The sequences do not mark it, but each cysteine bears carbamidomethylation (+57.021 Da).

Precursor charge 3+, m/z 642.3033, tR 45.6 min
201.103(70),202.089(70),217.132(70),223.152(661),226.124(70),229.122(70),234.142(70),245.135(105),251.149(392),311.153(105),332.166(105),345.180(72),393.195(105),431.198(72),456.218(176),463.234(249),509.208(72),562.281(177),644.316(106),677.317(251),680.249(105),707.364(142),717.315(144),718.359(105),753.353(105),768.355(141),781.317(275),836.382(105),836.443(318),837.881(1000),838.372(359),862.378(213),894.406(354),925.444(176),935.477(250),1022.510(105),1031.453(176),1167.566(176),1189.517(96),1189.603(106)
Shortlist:
1) HIPGSPFSAHITGDDSMR, 0.90
Molecular formula: C82H125N25O27S | Calculated mass: 1923.8897 Da | Error: -0.9 ppm | Intensity explained: 44% | Bond coverage: 7 of 17 | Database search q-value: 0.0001 | Source protein: Filamin A (flna, A0A8C7P4Z3) | Taxon: Oncorhynchus mykiss | Stretches of unproven order: H1-I2, P3-S5, P6-F7, S8-A9, T12-D15, S16-R18
Fragment ions:
223.152 → a2
251.149 → b2
393.195 → y3
717.315 → y13²⁺
718.359 → b7-H2O
781.317 → y7
837.881 → y16²⁺
894.406 → y8
1031.453 → y9
1189.517 → y11

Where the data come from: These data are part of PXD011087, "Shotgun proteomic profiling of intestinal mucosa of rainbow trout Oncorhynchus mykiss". Sample: Oncorhynchus mykiss. The proteins had been digested by trypsin. Data acquired on TripleTOF 5600.